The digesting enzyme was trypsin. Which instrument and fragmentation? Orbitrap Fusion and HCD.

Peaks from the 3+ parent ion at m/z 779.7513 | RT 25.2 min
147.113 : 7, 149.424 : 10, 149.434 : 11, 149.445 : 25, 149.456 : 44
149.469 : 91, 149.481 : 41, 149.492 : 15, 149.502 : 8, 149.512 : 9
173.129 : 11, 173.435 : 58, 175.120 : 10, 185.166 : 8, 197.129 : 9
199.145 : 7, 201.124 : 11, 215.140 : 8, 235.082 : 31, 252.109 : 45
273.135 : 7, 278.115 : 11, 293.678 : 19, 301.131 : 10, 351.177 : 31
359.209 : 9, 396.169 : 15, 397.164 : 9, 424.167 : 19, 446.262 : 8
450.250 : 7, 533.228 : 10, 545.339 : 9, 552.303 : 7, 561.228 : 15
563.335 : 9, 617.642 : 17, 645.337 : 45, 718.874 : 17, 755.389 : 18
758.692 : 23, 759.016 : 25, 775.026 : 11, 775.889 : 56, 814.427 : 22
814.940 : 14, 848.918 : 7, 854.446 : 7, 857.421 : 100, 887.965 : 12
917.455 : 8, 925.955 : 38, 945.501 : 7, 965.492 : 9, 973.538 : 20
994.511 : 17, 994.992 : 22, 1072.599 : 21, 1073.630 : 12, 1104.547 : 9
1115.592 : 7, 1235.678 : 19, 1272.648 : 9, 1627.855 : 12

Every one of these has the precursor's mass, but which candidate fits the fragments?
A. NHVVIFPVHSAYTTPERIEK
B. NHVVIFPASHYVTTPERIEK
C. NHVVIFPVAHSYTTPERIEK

B
A count of matched b and y ions gives 10 for A, 12 for B and 10 for C.

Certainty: high, 99%
Annotation: 252.109 b2, 235.082 b2-17, 351.177 b3, 814.427 y14^2+, 1072.599 y9, 973.538 y8, 1235.678 y10, 1627.855 y14, 887.965 y15^2+, 545.339 y4, 563.335 b5, 147.113 y1, 450.250 b4